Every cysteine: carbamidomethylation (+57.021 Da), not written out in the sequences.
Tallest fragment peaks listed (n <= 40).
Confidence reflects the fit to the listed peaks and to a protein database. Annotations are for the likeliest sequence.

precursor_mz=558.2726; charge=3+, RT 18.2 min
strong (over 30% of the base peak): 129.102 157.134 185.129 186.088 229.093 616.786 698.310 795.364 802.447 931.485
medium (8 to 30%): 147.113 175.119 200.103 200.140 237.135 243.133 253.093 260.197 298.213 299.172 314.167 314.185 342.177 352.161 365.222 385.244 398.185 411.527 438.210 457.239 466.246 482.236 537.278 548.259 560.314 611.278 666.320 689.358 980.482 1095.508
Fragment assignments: y1 = 175.119; y4 = 482.236; y5 = 611.278; y6 = 698.310; y7 = 795.364; y7 2+ = 398.185; y9 = 980.482; y10 = 1095.508; y10 2+ = 548.259; y11 2+ = 616.786; y12 2+ = 666.320; b2 = 229.093; b3 = 342.177; a3 = 314.185; int. VH = 237.135; int. HD = 253.093; int. VHD = 352.161; int. HDGK = 438.210
Candidate: [Carbamyl]-ANIVHDGKPSEGSYR - 99%
PTMs: carbamylation on the N-terminus | Elemental formula: C70H109N23O25 | Precursor mass error: -0.3 ppm | Backbone bonds with an ion: 10 of 14 | Species: Homo sapiens | Residues the ladder does not order: A1-N2, G7-K8, G12-Y14

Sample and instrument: Organism of origin: Homo sapiens. The fragmentation method was HCD.